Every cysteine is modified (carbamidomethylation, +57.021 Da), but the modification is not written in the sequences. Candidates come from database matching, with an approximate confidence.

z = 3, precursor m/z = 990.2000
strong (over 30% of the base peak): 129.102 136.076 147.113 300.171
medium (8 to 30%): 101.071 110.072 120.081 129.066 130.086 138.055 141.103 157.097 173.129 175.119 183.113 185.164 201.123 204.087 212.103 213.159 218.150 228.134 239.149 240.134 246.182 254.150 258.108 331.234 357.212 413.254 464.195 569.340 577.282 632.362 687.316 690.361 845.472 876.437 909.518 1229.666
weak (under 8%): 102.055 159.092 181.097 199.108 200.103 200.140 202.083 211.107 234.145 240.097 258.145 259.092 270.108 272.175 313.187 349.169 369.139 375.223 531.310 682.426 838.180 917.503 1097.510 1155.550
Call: KQAQILASEAEKAEQINQAAGEASAVLAK with an M+1 precursor, fairly confident, 90%
Modifications: none | Molecular formula: C126H215N37O45 | Neutral mass: 2967.578 Da (M+1 peak) | Order taken from the database: K1-I5, A7-A20, G21-V26
Marked peaks: 101.07 is imm. Q | 102.06 is imm. E | 120.08 is b2-H2O(2+) | 129.10 is y1-H2O | 130.09 is y1-NH3 | 147.11 is y1 | 200.10 is internal-AAG | 200.14 is y2-H2O | 201.12 is y2-NH3 | 218.15 is y2 | 239.15 is b2-H2O | 240.10 is internal-AGE-H2O | 240.13 is b2-NH3 | 258.11 is internal-AGE | 258.15 is internal-SAV | 313.19 is internal-AQI | 331.23 is y3 | 569.34 is b5 | 682.43 is b6 | 845.47 is y9

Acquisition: The specimen is from Homo sapiens. Sample details: material: primary fibroblasts; treatment: untreated control; extract: cytoplasmic fraction; method: LC-MS/MS data-dependent, Q Exactive, label-free. Peptides were produced with trypsin as the protease. Ions fragmented via HCD.